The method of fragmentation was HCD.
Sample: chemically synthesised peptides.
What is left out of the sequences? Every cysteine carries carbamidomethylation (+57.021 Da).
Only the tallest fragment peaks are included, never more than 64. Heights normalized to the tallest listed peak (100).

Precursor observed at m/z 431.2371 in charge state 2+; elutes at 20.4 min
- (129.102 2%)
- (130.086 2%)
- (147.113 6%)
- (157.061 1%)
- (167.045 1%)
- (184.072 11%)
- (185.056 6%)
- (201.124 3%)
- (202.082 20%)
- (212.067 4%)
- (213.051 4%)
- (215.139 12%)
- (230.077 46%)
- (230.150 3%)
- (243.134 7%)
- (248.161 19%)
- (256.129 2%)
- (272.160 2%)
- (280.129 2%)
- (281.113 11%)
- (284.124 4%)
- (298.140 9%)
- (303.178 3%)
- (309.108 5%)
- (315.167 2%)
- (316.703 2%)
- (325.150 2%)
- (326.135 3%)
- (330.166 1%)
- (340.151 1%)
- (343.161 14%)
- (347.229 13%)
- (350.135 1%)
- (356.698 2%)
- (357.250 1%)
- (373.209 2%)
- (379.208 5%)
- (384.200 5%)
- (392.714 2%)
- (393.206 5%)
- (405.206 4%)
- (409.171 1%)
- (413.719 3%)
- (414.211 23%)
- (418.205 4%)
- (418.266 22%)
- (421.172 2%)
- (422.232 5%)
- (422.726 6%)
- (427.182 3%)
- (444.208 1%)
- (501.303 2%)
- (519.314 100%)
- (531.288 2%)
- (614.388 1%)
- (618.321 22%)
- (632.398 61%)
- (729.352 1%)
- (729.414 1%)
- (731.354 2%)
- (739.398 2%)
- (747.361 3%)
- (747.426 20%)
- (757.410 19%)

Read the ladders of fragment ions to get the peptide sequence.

The precursor at m/z 431.2371 with charge 2+ has a neutral mass of 860.460 Da.

Stepping through the y ions from the C-terminus, beginning from water plus a proton (19.018):
y1 147.113: +128.095 = K
y2 248.161: +101.048 = T
y3 347.229: +99.068 = V
y4 418.266: +71.037 = A
y5 519.314: +101.048 = T
y6 632.398: +113.084 = L/I
y7 747.426: +115.028 = D
Step from the final y ion to the whole peptide (MH+): 114.04 = N

b series, N-terminal residue first, counted from a proton (1.007):
b2 230.077: +229.070 = possibly D + N (order not shown)
b3 343.161: +113.084 = L/I
b4 444.208: +101.047 = T

The peptide assignment is NDITAVTK, for which the calculated mass is 860.460 Da. Caveat: nothing in these steps tells L from I.

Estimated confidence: 0.99
Peak identities: 147.113 y1 | 248.161 y2 | 347.229 y3 | 418.266 y4 | 519.314 y5 | 632.398 y6 | 316.703 y6++ | 747.426 y7 | 230.077 b2 | 343.161 b3 | 444.208 b4 | 129.102 y1-H2O | 130.086 y1-NH3 | 230.150 y2-H2O | 201.124 y4-NH3++ | 501.303 y5-H2O | 614.388 y6-H2O | 729.414 y7-H2O | 212.067 b2-H2O | 213.051 b2-NH3 | 325.150 b3-H2O | 326.135 b3-NH3 | 427.182 b4-NH3 | 202.082 a2 | 315.167 a3 | 422.232 p-H2O++ | 422.726 p-NH3++ | 215.139 internal IT | 272.160 internal TAV | 330.166 internal DIT | 373.209 internal TAVT